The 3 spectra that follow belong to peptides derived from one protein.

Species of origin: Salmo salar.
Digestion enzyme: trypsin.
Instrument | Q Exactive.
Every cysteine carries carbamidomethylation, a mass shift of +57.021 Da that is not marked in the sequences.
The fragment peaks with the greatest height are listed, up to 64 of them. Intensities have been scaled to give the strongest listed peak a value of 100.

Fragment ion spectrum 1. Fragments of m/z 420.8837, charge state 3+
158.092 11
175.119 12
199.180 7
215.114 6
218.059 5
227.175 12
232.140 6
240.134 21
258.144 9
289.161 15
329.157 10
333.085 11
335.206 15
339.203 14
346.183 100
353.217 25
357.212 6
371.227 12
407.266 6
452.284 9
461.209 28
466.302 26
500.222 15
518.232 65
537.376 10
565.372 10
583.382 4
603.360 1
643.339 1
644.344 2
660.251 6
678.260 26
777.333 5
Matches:
1. EKLLVCGDGGGR (confidence 99%)
Peak labels:
158.092 11 y1-NH3
175.119 12 y1
199.180 7 internal LL-CO
215.114 6 y2-NH3
218.059 5 internal CG
227.175 12 internal LL
232.140 6 y2
240.134 21 b2-H2O
258.144 9 b2
289.161 15 y3
329.157 10 y4-NH3
333.085 11 internal CGD
335.206 15 ?
339.203 14 ?
346.183 100 y4
353.217 25 b3-H2O
357.212 6 ?
371.227 12 b3
407.266 6 ?
452.284 9 ?
461.209 28 y5
466.302 26 b4-H2O
500.222 15 y6-H2O
518.232 65 y6
537.376 10 ?
565.372 10 b5-H2O
583.382 4 b5
603.360 1 ?
643.339 1 ?
644.344 2 ?
660.251 6 y7-H2O
678.260 26 y7
777.333 5 y8

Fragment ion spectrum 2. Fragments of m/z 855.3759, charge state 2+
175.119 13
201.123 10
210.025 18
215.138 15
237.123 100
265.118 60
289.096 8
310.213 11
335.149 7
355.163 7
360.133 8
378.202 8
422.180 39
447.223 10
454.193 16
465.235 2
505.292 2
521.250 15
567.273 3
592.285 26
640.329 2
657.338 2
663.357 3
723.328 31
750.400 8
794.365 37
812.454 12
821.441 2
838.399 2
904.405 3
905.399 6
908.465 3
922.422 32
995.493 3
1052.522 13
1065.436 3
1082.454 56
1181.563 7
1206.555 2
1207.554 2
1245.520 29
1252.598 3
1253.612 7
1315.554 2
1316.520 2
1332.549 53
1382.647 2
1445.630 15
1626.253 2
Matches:
1. TYLSYCQAMAVSCR (confidence 99%)
Peak labels:
175.119 13 y1
201.123 10 internal LS
210.025 18 ?
215.138 15 ?
237.123 100 a2
265.118 60 b2
289.096 8 internal CQ
310.213 11 ?
335.149 7 y2
355.163 7 ?
360.133 8 internal CQA
378.202 8 b3
422.180 39 y3
447.223 10 b4-H2O
454.193 16 ?
465.235 2 b4
505.292 2 ?
521.250 15 y4
567.273 3 ?
592.285 26 y5
640.329 2 ?
657.338 2 ?
663.357 3 ?
723.328 31 y6
750.400 8 ?
794.365 37 y7
812.454 12 ?
821.441 2 ?
838.399 2 ?
904.405 3 y8-H2O
905.399 6 y8-NH3
908.465 3 ?
922.422 32 y8
995.493 3 ?
1052.522 13 ?
1065.436 3 y9-NH3
1082.454 56 y9
1181.563 7 ?
1206.555 2 ?
1207.554 2 ?
1245.520 29 y10
1252.598 3 ?
1253.612 7 ?
1315.554 2 ?
1316.520 2 ?
1332.549 53 y11
1382.647 2 ?
1445.630 15 y12
1626.253 2 ?

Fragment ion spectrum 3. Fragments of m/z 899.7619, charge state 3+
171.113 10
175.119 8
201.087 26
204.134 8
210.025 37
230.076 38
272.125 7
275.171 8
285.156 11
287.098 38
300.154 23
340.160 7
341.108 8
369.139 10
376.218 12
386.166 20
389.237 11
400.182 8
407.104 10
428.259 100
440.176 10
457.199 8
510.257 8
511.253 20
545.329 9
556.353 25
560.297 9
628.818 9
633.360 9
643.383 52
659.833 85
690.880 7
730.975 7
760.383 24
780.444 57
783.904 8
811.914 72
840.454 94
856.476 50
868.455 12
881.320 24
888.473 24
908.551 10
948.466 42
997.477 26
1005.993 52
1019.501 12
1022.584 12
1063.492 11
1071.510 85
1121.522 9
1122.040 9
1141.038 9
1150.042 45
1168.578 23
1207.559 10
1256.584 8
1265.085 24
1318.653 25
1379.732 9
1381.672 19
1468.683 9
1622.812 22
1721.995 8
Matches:
1. AVNDGVMDCLGGEDEINKHSKPVGR (confidence 99%)
Peak labels:
171.113 10 b2
175.119 8 y1
201.087 26 ?
204.134 8 ?
210.025 37 ?
230.076 38 internal ND
272.125 7 internal DGV
275.171 8 ?
285.156 11 b3
287.098 38 internal NDG
300.154 23 ?
340.160 7 ?
341.108 8 ?
369.139 10 ?
376.218 12 ?
386.166 20 internal VNDG
389.237 11 ?
400.182 8 b4
407.104 10 internal MDC
428.259 100 y4
440.176 10 b5-NH3
457.199 8 b5
510.257 8 ?
511.253 20 ?
545.329 9 ?
556.353 25 y5
560.297 9 ?
628.818 9 ?
633.360 9 ?
643.383 52 y6
659.833 85 ?
690.880 7 ?
730.975 7 ?
760.383 24 ?
780.444 57 y7
783.904 8 ?
811.914 72 y15 2+
840.454 94 ?
856.476 50 ?
868.455 12 y16 2+
881.320 24 ?
888.473 24 ?
908.551 10 y8
948.466 42 y17 2+
997.477 26 y18-NH3 2+
1005.993 52 y18 2+
1019.501 12 ?
1022.584 12 y9
1063.492 11 ?
1071.510 85 y19 2+
1121.522 9 ?
1122.040 9 ?
1141.038 9 y21-NH3 2+
1150.042 45 ?
1168.578 23 ?
1207.559 10 ?
1256.584 8 ?
1265.085 24 ?
1318.653 25 ?
1379.732 9 y12
1381.672 19 ?
1468.683 9 ?
1622.812 22 y15
1721.995 8 ?

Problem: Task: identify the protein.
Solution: LOW QUALITY PROTEIN: complement factor I (cfi, A0ABM3EF61).

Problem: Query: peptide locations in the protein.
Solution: TYLSYCQAMAVSCR (159-172), EKLLVCGDGGGR (219-230), AVNDGVMDCLGGEDEINKHSKPVGR (366-390).

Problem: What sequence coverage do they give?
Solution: 7% coverage, from 51 of 687 residues.